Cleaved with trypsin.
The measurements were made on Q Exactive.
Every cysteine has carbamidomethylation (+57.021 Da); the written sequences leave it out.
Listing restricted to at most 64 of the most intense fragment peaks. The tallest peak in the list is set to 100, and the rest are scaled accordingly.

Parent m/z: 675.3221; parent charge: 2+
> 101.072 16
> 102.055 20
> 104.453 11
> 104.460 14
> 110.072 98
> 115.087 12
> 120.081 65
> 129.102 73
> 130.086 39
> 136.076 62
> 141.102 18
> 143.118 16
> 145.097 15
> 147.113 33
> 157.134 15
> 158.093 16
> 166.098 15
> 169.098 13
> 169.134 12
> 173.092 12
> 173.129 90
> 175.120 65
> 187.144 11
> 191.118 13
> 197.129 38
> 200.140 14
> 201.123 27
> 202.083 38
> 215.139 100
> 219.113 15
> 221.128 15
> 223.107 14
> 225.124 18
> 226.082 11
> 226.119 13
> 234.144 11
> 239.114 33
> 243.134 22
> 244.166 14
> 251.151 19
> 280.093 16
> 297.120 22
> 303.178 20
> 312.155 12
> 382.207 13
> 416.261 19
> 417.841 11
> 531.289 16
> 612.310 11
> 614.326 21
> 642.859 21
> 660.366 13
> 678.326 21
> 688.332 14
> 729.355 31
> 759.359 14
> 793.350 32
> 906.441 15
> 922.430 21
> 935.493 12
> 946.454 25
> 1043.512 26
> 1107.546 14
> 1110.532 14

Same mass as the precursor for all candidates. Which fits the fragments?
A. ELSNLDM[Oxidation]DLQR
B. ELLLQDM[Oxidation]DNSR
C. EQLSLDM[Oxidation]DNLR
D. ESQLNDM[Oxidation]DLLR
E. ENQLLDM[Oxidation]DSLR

It's A: ELSNLDM[Oxidation]DLQR.

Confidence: 0.99
Annotation:
101.072: imm. Q
102.055: a1
158.093: y1-NH3
175.120: y1
215.139: a2
225.124: b2-H2O
243.134: b2
303.178: y2
312.155: b3-H2O
416.261: y3
531.289: y4
614.326: y5-CH4SO
678.326: y5
729.355: y6-CH4SO
793.350: y6
906.441: y7
1043.512: y9-CH4SO